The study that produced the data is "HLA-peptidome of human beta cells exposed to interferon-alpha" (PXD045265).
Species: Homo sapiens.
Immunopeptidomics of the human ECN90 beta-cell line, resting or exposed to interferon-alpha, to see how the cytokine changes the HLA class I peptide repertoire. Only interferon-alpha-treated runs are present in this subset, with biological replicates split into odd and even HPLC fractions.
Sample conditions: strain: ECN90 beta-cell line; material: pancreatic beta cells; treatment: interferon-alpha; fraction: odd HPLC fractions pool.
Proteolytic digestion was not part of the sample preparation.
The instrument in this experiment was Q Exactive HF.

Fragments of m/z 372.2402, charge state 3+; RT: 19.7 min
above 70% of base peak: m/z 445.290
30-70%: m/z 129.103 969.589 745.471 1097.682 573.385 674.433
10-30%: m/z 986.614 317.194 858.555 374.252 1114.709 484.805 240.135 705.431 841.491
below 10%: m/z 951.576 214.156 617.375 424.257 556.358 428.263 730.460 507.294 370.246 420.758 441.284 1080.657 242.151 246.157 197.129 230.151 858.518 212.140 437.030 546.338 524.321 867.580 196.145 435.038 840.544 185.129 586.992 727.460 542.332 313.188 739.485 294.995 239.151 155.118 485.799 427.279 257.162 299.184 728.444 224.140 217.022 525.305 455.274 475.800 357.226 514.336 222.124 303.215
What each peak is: 129.103 y1-H2O; 185.129 int. LA; 212.140 b4-H2O 2+; 214.156 int. QL-CO; 230.151 int. TK; 239.151 b2-H2O; 240.135 b2-NH3; 242.151 int. QL; 257.162 b2; 299.184 int. AAR; 303.215 y2; 313.188 int. QLA; 357.226 y3-NH3; 370.246 b3; 374.252 y3; 424.257 b4-NH3; 427.279 y4-H2O; 428.263 y4-NH3; 441.284 b4; 445.290 y4; 475.800 b9-H2O 2+; 484.805 b9 2+; 514.336 a5; 524.321 b5-H2O; 525.305 b5-NH3; 542.332 b5; 556.358 y5-NH3; 573.385 y5; 674.433 y6; 727.460 y7-H2O; 728.444 y7-NH3; 745.471 y7; 840.544 y8-H2O; 858.555 y8; 951.576 b9-NH3; 969.589 y9-NH3; 986.614 y9; 1114.709 precursor
Putative peptide: KQLATKAARK (99%)
Chemical formula: C48H91N17O13
Calculated monoisotopic mass: 1113.6982 Da
Intensity explained: 75%
Bond coverage: 9 of 9
Neutral mass: 1113.699 Da